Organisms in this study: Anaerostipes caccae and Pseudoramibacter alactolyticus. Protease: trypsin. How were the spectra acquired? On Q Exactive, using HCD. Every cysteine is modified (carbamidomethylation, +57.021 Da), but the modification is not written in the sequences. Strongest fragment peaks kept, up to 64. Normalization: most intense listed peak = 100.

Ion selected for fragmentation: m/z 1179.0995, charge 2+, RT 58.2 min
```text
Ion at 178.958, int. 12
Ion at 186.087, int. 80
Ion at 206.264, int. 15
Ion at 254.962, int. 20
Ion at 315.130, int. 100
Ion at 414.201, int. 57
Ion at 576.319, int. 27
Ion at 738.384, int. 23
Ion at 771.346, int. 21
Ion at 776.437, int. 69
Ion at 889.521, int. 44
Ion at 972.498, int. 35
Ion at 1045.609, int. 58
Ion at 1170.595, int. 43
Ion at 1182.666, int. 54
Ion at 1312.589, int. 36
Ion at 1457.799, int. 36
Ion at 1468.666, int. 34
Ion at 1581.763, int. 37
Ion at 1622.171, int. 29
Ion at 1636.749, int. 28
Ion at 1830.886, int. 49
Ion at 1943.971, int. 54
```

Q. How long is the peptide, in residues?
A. A total of 21 residues.

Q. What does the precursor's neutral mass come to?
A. From (m/z − 1.00728) × 2 we get 2356.184 Da.

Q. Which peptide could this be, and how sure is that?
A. NAEVIDEEFQHGVISLGCLVK
Confidence in the match: 0.99
Also possible: none close

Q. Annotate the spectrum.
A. b2 (186.09) | b3 (315.13) | b4 (414.20) | y5 (576.32) | b7 (771.35) | y7 (776.44) | y8 (889.52) | y17^2 (972.50) | y10 (1045.61) | parent-17^2 (1170.60) | y11 (1182.67) | b11 (1312.59) | y13 (1457.80) | b13 (1468.67) | b14 (1581.76) | y16 (1830.89) | y17 (1943.97)

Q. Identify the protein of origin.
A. Transcription elongation factor GreA (greA, B0M9C3, Anaerostipes caccae), residues 74 to 94.

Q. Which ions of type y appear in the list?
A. y5, y7, y8, y10, y11, y13, y16 and y17.

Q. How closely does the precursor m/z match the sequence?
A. The m/z should be 1179.0939 in theory, so the error is +4.7 ppm.

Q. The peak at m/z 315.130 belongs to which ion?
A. The ion at m/z 315.130 is b3, corresponding to the first 3 residues (NAE), charge 1+.